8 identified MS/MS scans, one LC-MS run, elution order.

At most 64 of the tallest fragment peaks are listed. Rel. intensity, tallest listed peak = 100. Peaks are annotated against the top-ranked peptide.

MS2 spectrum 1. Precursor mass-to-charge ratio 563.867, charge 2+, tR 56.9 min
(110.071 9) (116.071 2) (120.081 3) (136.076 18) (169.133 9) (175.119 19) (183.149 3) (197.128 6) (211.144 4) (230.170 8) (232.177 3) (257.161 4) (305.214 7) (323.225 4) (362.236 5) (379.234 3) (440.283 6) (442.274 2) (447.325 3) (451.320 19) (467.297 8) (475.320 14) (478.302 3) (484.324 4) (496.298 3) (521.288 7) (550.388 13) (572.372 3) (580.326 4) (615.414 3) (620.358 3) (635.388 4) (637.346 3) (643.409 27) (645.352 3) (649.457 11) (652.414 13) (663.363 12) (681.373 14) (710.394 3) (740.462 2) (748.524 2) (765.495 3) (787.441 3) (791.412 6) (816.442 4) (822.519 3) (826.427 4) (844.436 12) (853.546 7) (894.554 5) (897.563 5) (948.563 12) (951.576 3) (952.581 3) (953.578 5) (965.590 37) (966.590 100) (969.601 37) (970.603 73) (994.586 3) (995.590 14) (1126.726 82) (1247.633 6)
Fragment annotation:
y1 +R: 175.12
y4 +PIV: 484.32
y6 +PA: 652.41
y7 +L: 765.50
b1 +(+304.21)-G: 362.24
b2 +L: 475.32
b3 +P: 572.37
b4 +A: 643.41
b5 +P: 740.46
b6 +I: 853.55
y2-NH3: 257.16
y4-NH3: 467.30
y6-NH3: 635.39
a2: 447.33
a4: 615.41
parent: 1126.73
tag ion: 305.21
ID: (+304.21)-GLPAPIVR (secure)

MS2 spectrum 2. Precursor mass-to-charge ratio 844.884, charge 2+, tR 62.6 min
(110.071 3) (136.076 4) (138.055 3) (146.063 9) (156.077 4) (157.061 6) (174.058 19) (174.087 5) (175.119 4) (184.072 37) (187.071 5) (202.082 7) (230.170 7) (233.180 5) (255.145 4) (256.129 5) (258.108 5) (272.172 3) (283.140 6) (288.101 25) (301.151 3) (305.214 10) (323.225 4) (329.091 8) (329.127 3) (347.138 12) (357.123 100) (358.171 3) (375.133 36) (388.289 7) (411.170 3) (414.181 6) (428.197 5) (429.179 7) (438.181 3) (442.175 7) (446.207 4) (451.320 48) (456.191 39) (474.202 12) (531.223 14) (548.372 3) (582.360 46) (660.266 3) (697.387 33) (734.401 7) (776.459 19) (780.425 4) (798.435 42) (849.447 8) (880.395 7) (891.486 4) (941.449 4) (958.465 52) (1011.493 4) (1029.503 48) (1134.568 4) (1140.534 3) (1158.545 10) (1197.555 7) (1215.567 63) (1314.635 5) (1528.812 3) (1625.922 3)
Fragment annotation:
y1 +K(+304.21): 451.32
y2 +M: 582.36
y3 +D: 697.39
y4 +T: 798.44
y5 +C(+57.02): 958.47
y6 +A: 1029.50
y7 +E: 1158.55
y8 +G: 1215.57
y9 +V: 1314.64
b1 +(+42.01)-M: 174.06
b2 +N: 288.10
b3 +S: 375.13
b4 +V: 474.20
b5 +G: 531.22
b6 +E: 660.27
y4-H2O: 780.43
y6-H2O: 1011.49
y7-H2O: 1140.53
y8-H2O: 1197.56
b3-H2O: 357.12
b4-H2O: 456.19
a1: 146.06
a3: 347.14
a4: 446.21
NS-CO internal: 174.09
NS-H2O internal: 184.07
GE internal: 187.07
NS internal: 202.08
GEA internal: 258.11
NSV-H2O internal: 283.14
NSV internal: 301.15
NSVG internal: 358.17
tag ion: 305.21
ID: (+42.01)-MNSVGEAC(+57.02)TDMK(+304.21) (secure)

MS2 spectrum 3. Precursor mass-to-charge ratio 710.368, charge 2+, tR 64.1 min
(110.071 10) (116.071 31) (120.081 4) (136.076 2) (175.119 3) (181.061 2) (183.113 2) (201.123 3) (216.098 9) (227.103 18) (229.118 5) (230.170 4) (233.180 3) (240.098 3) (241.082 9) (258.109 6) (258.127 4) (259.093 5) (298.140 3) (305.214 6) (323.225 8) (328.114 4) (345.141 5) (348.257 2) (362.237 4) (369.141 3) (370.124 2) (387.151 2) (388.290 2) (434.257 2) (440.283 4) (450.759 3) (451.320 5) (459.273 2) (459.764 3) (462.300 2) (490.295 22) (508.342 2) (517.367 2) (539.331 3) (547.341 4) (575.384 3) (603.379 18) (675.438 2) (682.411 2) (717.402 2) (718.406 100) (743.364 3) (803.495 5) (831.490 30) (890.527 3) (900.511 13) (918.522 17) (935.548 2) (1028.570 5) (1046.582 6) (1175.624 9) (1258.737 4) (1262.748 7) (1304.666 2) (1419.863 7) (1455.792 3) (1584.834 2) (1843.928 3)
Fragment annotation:
y1 +P: 116.07
b1 +(+304.21)-G: 362.24
b2 +Q: 490.30
b3 +L: 603.38
b4 +D: 718.41
b5 +L: 831.49
b6 +S: 918.52
b7 +Q: 1046.58
b8 +E: 1175.62
b9 +E: 1304.67
y2-H2O: 227.10
b6-H2O: 900.51
b7-H2O: 1028.57
a2: 462.30
a3: 575.38
a5: 803.50
a6: 890.53
LS-H2O internal: 183.11
LS internal: 201.12
SQ internal: 216.10
LD internal: 229.12
QE-H2O internal: 240.10
EE-H2O internal: 241.08
QE internal: 258.11
EE internal: 259.09
SQE internal: 345.14
QEE-H2O internal: 369.14
QEE internal: 387.15
tag ion: 305.21
ID: (+304.21)-GQLDLSQEEP (secure)

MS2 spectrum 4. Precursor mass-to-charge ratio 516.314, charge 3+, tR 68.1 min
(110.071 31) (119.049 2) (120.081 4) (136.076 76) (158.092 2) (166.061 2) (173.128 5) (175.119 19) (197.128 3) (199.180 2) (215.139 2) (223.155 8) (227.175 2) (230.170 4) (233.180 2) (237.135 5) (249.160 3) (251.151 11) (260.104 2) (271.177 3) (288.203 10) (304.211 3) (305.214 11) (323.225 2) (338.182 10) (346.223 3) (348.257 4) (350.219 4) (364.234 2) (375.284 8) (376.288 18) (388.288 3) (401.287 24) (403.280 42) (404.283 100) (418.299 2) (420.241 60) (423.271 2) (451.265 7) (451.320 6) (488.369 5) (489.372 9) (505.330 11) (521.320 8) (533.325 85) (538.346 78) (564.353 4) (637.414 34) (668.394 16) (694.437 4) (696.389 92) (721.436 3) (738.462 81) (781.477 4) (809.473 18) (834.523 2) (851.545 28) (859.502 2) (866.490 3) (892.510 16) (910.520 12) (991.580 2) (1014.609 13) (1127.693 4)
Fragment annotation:
y1 +R: 175.12
y2 +I: 288.20
y3 +I: 401.29
y4 +H: 538.35
y5 +V: 637.41
y6 +T: 738.46
y7 +I: 851.55
y8 +Y: 1014.61
y9 +I: 1127.69
y9 2+: 564.35
b1 +(+304.21)-D: 420.24
b2 +I: 533.33
b3 +Y: 696.39
b4 +I: 809.47
b5 +T: 910.52
y1-NH3: 158.09
y2-NH3: 271.18
y4-NH3: 521.32
y6-NH3: 721.44
y7-NH3: 834.52
b5-H2O: 892.51
b6-H2O: 991.58
a2: 505.33
a3: 668.39
a4: 781.48
IT-H2O internal: 197.13
II-CO internal: 199.18
IT internal: 215.14
HI-CO internal: 223.16
II internal: 227.18
VH internal: 237.14
HI internal: 251.15
TVH internal: 338.18
VHI internal: 350.22
HII internal: 364.23
ITVH internal: 451.27
H immonium: 110.07
Y immonium: 136.08
tag ion: 305.21
ID: (+304.21)-DIYITVHIIR (secure)

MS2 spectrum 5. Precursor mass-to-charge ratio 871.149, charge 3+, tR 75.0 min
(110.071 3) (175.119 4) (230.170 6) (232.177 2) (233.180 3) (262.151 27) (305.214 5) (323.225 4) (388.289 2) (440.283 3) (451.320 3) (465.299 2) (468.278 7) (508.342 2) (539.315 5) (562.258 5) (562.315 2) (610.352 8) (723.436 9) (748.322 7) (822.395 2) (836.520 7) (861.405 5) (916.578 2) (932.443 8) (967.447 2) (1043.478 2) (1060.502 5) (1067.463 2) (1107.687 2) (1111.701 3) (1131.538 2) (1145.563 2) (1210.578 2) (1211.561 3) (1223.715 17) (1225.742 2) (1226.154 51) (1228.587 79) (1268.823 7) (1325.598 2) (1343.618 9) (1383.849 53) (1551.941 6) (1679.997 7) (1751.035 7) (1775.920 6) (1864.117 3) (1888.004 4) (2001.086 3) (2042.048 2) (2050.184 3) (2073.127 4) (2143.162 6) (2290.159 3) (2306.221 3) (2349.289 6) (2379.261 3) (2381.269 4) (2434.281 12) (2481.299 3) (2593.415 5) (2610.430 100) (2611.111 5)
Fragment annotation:
y1 +R: 175.12
y2 +S: 262.15
y5 +QGD: 562.26
y7 +GE: 748.32
y8 +L: 861.41
y9 +A: 932.44
y10 +Q: 1060.50
y11 +A: 1131.54
y12 +P: 1228.59
y13 +D: 1343.62
y14 +K(+304.21): 1775.92
y17 +ALL: 2073.13
b1 +(+304.21)-Y: 468.28
b2 +A: 539.32
b3 +A: 610.35
b4 +L: 723.44
b5 +L: 836.52
b6 +K(+304.21): 1268.82
b7 +D: 1383.85
b9 +PA: 1551.94
b10 +Q: 1680.00
b11 +A: 1751.04
b12 +L: 1864.12
b14 +GE: 2050.18
y10-NH3: 1043.48
y12-H2O: 1210.58
y12-NH3: 1211.56
y13-H2O: 1325.60
a1: 440.28
tag ion: 305.21
ID: (+304.21)-YAALLK(+304.21)DPAQALGEQGDSR (secure)

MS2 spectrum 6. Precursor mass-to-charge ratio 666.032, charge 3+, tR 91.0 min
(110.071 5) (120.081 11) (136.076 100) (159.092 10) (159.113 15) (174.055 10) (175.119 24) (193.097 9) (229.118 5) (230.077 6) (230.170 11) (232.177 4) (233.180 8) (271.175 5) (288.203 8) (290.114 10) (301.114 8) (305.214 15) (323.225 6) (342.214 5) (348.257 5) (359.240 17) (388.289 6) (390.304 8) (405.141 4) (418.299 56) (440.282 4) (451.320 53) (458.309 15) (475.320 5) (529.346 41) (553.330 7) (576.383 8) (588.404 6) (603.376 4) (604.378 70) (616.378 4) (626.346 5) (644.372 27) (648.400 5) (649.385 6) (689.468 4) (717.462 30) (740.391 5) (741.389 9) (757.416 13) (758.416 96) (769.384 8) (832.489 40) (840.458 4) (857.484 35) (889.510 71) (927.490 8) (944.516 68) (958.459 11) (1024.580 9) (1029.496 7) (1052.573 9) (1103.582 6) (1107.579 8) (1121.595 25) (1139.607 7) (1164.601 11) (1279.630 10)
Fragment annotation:
y1 +R: 175.12
y2 +L: 288.20
y3 +A: 359.24
y4 +V: 458.31
y5 +A: 529.35
y6 +D: 644.37
y7 +N: 758.42
y8 +V: 857.48
y9 +S: 944.52
y10 +Y: 1107.58
y11 +G: 1164.60
y12 +D: 1279.63
b1 +(+304.21)-L: 418.30
b2 +W: 604.38
b3 +L: 717.46
b4 +D: 832.49
b5 +G: 889.51
b6 +Y: 1052.57
b7 +S: 1139.61
y2-NH3: 271.18
y3-NH3: 342.21
y7-NH3: 741.39
y8-NH3: 840.46
y9-NH3: 927.49
b7-H2O: 1121.60
a1: 390.30
a2: 576.38
a3: 689.47
a6: 1024.58
LD internal: 229.12
ND internal: 230.08
NDA internal: 301.11
Y immonium: 136.08
W immonium: 159.09
tag ion: 305.21
ID: (+304.21)-LWLDGYSVNDAVALR (secure)

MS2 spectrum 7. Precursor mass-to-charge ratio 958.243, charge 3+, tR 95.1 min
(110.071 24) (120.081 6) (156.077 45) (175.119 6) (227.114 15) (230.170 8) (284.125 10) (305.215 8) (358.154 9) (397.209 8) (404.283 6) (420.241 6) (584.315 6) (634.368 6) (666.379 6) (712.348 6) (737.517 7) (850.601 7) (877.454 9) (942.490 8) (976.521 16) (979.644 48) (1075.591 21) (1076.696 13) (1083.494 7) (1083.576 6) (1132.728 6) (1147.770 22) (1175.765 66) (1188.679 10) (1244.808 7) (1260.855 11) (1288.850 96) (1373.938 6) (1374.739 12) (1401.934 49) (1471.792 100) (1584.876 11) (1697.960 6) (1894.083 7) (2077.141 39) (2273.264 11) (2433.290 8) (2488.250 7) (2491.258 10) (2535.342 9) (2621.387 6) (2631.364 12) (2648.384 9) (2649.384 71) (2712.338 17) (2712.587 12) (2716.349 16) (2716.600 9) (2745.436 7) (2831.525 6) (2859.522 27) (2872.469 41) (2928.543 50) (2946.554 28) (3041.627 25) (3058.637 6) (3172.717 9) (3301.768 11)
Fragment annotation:
y1 +R: 175.12
y5: 634.37
y7 +NE: 877.45
y8 +V: 976.52
y9 +V: 1075.59
y10 +I: 1188.68
y12 +GE: 1374.74
y13 +P: 1471.79
y14 +L: 1584.88
y15 +L: 1697.96
y17 +PV: 1894.08
b1 +(+304.21)-K(+304.21): 737.52
b2 +L: 850.60
b3 +E: 979.64
b4 +P: 1076.70
b5 +V: 1175.77
b6 +L: 1288.85
b7 +L: 1401.93
a5: 1147.77
a6: 1260.86
a7: 1373.94
PGE internal: 284.13
LPGE internal: 397.21
F immonium: 120.08
tag ion: 305.22
ID: (+304.21)-K(+304.21)LEPVLLPGEIVVNEVNFVR (secure)

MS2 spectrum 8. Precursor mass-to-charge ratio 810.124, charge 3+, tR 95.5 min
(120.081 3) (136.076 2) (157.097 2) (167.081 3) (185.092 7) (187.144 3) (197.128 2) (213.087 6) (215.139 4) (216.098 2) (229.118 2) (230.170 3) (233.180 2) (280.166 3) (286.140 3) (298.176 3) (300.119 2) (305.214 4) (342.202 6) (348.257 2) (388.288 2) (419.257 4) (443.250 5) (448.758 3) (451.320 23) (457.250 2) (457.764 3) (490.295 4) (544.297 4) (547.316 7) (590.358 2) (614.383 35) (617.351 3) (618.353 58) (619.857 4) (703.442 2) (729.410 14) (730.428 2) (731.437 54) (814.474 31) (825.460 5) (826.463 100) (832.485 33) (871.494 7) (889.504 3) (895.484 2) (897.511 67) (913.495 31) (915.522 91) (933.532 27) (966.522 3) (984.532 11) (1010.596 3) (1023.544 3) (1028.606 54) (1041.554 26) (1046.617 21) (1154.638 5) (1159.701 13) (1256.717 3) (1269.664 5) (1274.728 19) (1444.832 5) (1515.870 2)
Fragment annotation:
y1 +K(+304.21): 451.32
y2 +Y: 614.38
y3 +D: 729.41
y4 +P: 826.46
y5 +S: 913.50
y5 2+: 457.25
y6 +A: 984.53
y7 +G: 1041.55
y8 +L: 1154.64
y9 +D: 1269.66
b1 +(+304.21)-N: 419.26
b2 +A: 490.30
b3 +G: 547.32
b4 +A: 618.35
b5 +L: 731.44
b6 +T: 832.49
b7 +T: 933.53
b8 +L: 1046.62
b9 +L: 1159.70
b10 +D: 1274.73
b12 +LG: 1444.83
b13 +A: 1515.87
y5-H2O: 895.48
y6-H2O: 966.52
y7-H2O: 1023.54
b6-H2O: 814.47
b7-H2O: 915.52
b8-H2O: 1028.61
b10-H2O: 1256.72
a4: 590.36
a5: 703.44
SP-CO internal: 157.10
SP-H2O internal: 167.08
SP internal: 185.09
LT-CO internal: 187.14
LT-H2O internal: 197.13
PD internal: 213.09
LT internal: 215.14
GAS internal: 216.10
LD internal: 229.12
DLG internal: 286.14
SPD internal: 300.12
LLD internal: 342.20
TLLD internal: 443.25
Y immonium: 136.08
tag ion: 305.21
ID: (+304.21)-NAGALTTLLDLGASPDYK(+304.21) (secure)

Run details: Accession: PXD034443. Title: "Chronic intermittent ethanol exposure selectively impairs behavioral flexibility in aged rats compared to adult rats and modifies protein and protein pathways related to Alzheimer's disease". This sample is of Rattus norvegicus origin. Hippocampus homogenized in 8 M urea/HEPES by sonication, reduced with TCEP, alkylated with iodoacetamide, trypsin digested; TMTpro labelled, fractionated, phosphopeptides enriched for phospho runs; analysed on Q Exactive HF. Experimental condition: material: hippocampus; time: aged (70 weeks old at start); tmt mix: ethanol gavage and water gavage rats; fraction: 10. The sample was digested using trypsin. Which instrument? Q Exactive HF.